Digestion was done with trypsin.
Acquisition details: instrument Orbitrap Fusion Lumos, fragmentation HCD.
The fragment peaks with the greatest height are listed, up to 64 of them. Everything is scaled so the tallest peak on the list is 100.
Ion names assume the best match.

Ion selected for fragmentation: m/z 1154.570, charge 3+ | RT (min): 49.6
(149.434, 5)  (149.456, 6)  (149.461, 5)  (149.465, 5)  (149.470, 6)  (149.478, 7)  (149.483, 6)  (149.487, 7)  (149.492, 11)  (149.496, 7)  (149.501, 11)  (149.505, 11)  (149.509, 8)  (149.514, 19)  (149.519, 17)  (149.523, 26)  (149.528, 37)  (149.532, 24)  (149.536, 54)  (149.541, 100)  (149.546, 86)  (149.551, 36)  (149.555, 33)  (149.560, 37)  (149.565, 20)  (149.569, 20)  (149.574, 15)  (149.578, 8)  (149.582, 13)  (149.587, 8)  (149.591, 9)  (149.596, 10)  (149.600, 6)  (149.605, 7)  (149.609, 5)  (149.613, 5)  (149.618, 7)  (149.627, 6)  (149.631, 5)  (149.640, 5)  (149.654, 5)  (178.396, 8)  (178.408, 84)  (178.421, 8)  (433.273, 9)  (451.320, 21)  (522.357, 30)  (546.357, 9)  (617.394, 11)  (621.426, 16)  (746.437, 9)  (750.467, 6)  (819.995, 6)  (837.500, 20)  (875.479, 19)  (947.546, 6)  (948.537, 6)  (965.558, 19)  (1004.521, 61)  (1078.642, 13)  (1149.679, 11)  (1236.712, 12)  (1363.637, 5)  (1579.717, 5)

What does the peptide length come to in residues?
Residue count: 26.

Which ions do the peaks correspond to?
b(1) (433.273); y(1) (451.320); y(2) (522.357); b(2) (546.357); b(3) (617.394); y(3) (621.426); b(4) (746.437); y(4) (750.467); y(5) (837.500); b(5) (875.479); y(6)-H2O (947.546); y(6)-NH3 (948.537); y(6) (965.558); b(6) (1004.521); y(7) (1078.642); y(8) (1149.679); y(9) (1236.712); b(9) (1363.637); b(11) (1579.717)

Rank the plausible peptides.
(+304.21)-QLAEEEPM(+15.99)DTDQGNSM(+15.99)LSAIQSEVAK(+304.21) 99%

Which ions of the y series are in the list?
y1, y2, y3, y4, y5, y6, y7, y8 and y9.

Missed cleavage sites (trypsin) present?
Zero missed sites.

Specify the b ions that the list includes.
b1, b2, b3, b4, b5, b6, b9 and b11.